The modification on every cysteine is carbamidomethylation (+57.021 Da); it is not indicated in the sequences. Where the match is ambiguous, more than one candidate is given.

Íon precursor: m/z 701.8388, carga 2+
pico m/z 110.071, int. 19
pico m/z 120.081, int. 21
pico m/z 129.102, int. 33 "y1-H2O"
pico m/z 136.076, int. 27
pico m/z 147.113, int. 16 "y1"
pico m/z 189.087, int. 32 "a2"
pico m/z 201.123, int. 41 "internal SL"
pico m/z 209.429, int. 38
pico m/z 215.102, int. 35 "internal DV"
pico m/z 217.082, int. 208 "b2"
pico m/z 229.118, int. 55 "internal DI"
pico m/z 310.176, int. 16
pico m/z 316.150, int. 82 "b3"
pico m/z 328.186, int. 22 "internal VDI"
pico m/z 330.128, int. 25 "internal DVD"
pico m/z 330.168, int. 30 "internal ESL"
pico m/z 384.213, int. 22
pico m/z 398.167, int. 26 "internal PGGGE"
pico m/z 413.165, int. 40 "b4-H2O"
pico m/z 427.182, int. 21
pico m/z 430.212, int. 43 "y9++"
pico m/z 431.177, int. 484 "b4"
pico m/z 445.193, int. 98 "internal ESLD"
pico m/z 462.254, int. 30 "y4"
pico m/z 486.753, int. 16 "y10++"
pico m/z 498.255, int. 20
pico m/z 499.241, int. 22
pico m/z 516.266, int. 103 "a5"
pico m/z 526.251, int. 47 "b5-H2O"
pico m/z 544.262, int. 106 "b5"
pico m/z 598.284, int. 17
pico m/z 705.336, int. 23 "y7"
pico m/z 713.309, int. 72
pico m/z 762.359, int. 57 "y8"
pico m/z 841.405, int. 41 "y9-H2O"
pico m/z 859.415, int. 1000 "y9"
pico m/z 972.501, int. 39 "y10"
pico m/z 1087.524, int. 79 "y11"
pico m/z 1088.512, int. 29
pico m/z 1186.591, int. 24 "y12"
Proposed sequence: TDVDIPGGGESLDK (firm)
Modified residues: none; Elemental formula: C58H95N15O25; Calculated monoisotopic mass: 1401.6624 Da; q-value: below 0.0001; Protein's organism: Arabidopsis thaliana; Observed mass: 1401.663 Da

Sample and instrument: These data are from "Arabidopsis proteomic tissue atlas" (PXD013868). Species of origin: Arabidopsis thaliana. Conditions of this sample: strain: Columbia-0; genotype: wild type. The protease used was trypsin. Acquired on Q Exactive HF with HCD.